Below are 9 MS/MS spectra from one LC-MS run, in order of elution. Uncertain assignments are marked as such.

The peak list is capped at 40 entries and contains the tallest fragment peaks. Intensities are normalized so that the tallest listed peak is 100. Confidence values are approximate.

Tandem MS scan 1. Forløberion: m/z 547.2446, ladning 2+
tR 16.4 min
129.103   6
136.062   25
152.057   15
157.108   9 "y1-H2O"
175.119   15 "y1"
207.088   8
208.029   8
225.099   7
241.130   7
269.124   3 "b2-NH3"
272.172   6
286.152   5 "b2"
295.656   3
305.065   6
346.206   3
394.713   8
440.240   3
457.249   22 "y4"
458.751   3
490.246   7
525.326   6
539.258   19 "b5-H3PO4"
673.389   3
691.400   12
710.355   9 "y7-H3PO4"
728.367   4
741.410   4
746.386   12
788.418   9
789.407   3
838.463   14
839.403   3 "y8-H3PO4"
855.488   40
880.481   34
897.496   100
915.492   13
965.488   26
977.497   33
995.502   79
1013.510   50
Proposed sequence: REPSS[Phospho]PQGR
P(correct): 80%
Alternatives: REPS[Phospho]SPQGR, 10%
Positional isomers that this scan does not fully resolve.

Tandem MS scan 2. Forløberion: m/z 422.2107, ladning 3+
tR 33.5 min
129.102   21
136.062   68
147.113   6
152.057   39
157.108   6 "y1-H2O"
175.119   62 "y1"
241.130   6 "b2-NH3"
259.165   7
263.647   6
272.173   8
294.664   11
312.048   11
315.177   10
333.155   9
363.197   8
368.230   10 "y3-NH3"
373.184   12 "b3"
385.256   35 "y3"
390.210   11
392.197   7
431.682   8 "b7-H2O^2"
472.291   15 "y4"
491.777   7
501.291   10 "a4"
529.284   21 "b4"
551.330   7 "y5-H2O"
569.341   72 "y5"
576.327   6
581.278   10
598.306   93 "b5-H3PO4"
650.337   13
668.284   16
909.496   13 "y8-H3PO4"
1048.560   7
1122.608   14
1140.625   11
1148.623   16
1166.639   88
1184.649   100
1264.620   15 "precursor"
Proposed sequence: TRDRS[Phospho]PSPLR
P(correct): 99%
Bond coverage: 6 of 9

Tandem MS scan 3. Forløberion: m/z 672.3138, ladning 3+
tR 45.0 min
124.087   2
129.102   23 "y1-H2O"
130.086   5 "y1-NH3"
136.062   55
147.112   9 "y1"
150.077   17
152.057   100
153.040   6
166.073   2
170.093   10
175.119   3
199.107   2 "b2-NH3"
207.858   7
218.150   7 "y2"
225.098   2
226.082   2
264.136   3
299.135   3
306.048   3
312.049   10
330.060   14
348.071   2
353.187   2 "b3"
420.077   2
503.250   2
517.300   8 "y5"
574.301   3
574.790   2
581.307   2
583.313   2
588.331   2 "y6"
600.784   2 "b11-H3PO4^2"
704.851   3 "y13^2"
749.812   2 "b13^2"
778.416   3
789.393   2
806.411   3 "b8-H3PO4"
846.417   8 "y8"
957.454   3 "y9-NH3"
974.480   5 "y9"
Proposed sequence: KSHSS[Phospho]PSLHQEEAPTTAK
P(correct): 60%
Alternatives: KSHS[Phospho]SPSLHQEEAPTTAK, 30%
Positional isomers that this scan does not fully resolve.

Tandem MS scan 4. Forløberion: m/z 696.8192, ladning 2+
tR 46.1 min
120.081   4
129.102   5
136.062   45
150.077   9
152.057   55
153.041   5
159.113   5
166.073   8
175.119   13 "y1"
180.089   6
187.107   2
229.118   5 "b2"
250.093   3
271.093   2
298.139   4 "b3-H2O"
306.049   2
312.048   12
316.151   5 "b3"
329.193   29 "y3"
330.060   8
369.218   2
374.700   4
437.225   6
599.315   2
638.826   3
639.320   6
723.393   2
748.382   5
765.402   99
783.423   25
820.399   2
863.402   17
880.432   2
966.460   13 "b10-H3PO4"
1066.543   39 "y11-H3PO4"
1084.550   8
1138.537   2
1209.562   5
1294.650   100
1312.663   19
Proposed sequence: LDSVDGPGRS[Phospho]PGR
P(correct): 90%
Bond coverage: 4 of 12

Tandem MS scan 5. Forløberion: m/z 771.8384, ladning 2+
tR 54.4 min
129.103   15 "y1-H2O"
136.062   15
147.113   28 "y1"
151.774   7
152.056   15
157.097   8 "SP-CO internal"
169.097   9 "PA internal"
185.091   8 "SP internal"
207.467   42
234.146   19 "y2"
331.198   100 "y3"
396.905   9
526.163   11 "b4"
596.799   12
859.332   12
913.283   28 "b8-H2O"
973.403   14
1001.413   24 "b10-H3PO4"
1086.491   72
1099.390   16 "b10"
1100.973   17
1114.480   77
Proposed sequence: RS[Phospho]SDTC[Carbamidomethyl]GSPALPSK
P(correct): 45%
Alternatives: RSS[Phospho]DTC[Carbamidomethyl]GSPALPSK, 30%; RSSDTC[Carbamidomethyl]GS[Phospho]PALPSK, 10%; RSSDT[Phospho]C[Carbamidomethyl]GSPALPSK, 5%
Positional isomers that this scan does not fully resolve.

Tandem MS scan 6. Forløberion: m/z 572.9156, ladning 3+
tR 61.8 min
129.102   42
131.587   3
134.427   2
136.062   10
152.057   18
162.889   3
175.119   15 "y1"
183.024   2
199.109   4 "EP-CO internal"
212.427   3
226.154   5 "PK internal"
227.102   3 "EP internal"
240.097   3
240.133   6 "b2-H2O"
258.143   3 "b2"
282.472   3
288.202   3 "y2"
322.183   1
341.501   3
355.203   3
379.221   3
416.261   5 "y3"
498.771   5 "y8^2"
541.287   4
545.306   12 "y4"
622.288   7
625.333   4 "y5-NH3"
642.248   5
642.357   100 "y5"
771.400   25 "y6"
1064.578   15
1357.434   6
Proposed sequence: [Acetyl]-SKS[Phospho]ES[Phospho]PKEPEQLR
P(correct): 65%
Alternatives: [Acetyl]-S[Phospho]KSES[Phospho]PKEPEQLR, 25%; [Acetyl]-S[Phospho]KS[Phospho]ESPKEPEQLR, 5%
Positional isomers that this scan does not fully resolve.

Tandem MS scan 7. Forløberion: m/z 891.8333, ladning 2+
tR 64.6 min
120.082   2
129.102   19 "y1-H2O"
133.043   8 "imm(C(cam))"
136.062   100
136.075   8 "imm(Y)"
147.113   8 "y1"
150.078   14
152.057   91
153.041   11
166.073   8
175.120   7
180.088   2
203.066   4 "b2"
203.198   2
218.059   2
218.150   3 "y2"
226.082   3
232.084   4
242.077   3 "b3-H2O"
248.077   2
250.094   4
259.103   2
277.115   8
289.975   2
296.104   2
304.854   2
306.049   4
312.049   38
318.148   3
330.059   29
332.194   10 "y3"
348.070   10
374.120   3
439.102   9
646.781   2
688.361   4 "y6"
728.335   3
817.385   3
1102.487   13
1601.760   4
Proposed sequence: DSGC[Carbamidomethyl]YES[Phospho]SENLENAK
P(correct): 55%
Alternatives: DSGC[Carbamidomethyl]YESS[Phospho]ENLENAK, 30%; DSGC[Carbamidomethyl]Y[Phospho]ESSENLENAK, 5%
Positional isomers that this scan does not fully resolve.

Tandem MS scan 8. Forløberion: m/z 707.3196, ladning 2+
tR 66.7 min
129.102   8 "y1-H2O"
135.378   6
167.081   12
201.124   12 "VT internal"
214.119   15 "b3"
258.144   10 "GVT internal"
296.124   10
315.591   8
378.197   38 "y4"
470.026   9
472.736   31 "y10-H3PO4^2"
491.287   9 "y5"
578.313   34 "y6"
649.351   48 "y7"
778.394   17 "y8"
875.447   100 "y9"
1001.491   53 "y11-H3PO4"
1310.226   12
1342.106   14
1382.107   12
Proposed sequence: GGVTGS[Phospho]PEASISGSK
P(correct): 99%
Bond coverage: 7 of 14

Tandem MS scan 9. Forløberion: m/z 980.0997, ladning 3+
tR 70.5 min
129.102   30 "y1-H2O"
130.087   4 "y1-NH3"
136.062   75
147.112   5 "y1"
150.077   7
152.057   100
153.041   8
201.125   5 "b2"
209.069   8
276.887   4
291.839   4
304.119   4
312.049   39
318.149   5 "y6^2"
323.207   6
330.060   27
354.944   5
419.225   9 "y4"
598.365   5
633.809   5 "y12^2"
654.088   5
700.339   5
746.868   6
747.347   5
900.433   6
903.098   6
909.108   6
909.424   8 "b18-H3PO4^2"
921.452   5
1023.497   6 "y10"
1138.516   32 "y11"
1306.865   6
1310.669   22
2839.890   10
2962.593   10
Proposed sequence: LSTS[Phospho]PATRDEAAS[Phospho]PGAKDTSLSSEGNTK
P(correct): 50%
Alternatives: LST[Phospho]SPATRDEAAS[Phospho]PGAKDTSLSSEGNTK, 10%; LST[Phospho]S[Phospho]PATRDEAASPGAKDTSLSSEGNTK, 10%; LSTS[Phospho]PAT[Phospho]RDEAASPGAKDTSLSSEGNTK, 5%; something unlisted, 25%
Positional isomers that this scan does not fully resolve.

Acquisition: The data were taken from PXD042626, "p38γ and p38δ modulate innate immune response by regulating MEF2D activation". Organism: Mus musculus. The proteins underwent trypsin digestion. The peptides were measured on Q Exactive HF.